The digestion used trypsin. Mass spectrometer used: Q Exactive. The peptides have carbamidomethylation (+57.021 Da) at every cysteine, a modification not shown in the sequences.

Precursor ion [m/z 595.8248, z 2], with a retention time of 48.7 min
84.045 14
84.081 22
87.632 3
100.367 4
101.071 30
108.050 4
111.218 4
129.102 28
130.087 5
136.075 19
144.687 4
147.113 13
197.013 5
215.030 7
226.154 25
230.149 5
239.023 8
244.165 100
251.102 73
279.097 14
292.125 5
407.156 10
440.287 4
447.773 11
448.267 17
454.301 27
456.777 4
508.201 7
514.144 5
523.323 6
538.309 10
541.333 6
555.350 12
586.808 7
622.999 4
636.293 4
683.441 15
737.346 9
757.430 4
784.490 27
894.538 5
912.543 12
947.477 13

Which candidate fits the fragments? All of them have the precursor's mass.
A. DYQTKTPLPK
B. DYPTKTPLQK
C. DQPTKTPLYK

Answer: A
Matching b and y ions: 15 for A, 5 for B and 2 for C.

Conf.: almost certain, 99%
Marked peaks: {"imm(Q-NH3)": 84.045, "imm(K-NH3)": 84.081, "imm(Q)": 101.071, "y1-H2O": 129.102, "y1-NH3": 130.087, "imm(Y)": 136.075, "y1": 147.113, "y2-H2O": 226.154, "int TK": 230.149, "y2": 244.165, "a2": 251.102, "b2": 279.097, "b3": 407.156, "int KTPL": 440.287, "y8-H2O++": 447.773, "y8-NH3++": 448.267, "y4": 454.301, "y8++": 456.777, "b4": 508.201, "y9++": 538.309, "y5": 555.350, "p-H2O++": 586.808, "b5": 636.293, "y6": 683.441, "b6": 737.346, "y7": 784.490, "y8-H2O": 894.538, "y8": 912.543, "b8": 947.477}